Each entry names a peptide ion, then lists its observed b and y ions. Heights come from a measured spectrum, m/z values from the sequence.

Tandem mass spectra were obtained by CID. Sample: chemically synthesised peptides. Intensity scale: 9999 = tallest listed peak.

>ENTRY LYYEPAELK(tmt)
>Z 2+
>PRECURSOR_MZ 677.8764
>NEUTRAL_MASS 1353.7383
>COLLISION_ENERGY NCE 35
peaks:
277.155[600] (b2)
345.223[100] (y4++)
376.276[2500] (y1)
393.750[1700] (y5++)
440.218[800] (b3)
458.271[400] (y6++)
489.360[1899] (y2)
539.803[1400] (y7++)
569.261[3701] (b4)
618.402[1000] (y3)
621.334[500] (y8++)
666.313[300] (b5)
689.440[400] (y4)
737.350[300] (b6)
786.492[9999] (y5)
866.393[1100] (b7)
915.535[1000] (y6)
979.477[1600] (b8)
1078.598[1400] (y7)
//

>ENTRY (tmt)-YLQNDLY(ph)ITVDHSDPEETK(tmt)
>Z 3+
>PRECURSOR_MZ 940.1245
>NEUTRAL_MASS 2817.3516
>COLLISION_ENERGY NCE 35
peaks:
376.276[1700] (y1)
393.234[300] (b1)
416.734[200] (y5++)
474.248[200] (y6++)
477.323[700] (y2)
506.318[600] (b2)
586.293[1500] (y8++)
606.366[800] (y3)
634.376[800] (b3)
643.807[600] (y9++)
693.341[300] (y10++)
735.409[500] (y4)
743.865[400] (y11++)
748.419[400] (b4)
800.407[400] (y12++)
832.461[9999] (y5)
863.446[1999] (b5)
892.927[1600] (b12++)
921.922[1500] (y13++)
947.488[700] (y6)
976.530[1400] (b6)
978.464[700] (y14++)
993.956[9101] (b14++)
1034.520[1800] (y7)
1035.977[1400] (y15++)
1042.482[200] (b15++)
1092.999[700] (y16++)
1107.004[800] (b16++)
1157.028[300] (y17++)
1171.579[1300] (y8)
1213.570[600] (y18++)
1219.560[900] (b7)
1222.049[400] (b18++)
1286.606[900] (y9)
1332.644[1100] (b8)
1385.675[200] (y10)
1433.692[200] (b9)
1486.722[200] (y11)
1532.760[300] (b10)
1647.787[1100] (b11)
//

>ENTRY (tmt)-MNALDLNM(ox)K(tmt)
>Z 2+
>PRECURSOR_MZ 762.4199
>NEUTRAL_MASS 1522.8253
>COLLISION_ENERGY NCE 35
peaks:
361.211[1250] (b1)
750.438[3750] (y4)
774.402[9999] (b5)
865.465[1250] (y5)
1163.629[1250] (y8)
//

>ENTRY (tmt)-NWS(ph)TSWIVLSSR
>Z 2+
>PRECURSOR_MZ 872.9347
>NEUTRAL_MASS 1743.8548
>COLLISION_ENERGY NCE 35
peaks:
262.151[300] (y2)
344.213[3501] (b1)
349.183[1800] (y3)
430.753[500] (y7++)
462.267[3501] (y4)
474.269[800] (y8++)
530.292[3100] (b2)
561.336[4599] (y5)
608.292[200] (y10++)
674.420[3100] (y6)
697.291[500] (b3)
701.332[2500] (y11++)
798.339[3000] (b4)
860.499[3000] (y7)
885.371[700] (b5)
947.531[2700] (y8)
1048.579[9999] (y9)
1071.450[1100] (b6)
1184.534[2099] (b7)
1215.577[1300] (y10)
1283.602[2300] (b8)
1396.686[1600] (b9)
1401.656[1300] (y11)
1483.718[100] (b10)
1570.750[800] (b11)
//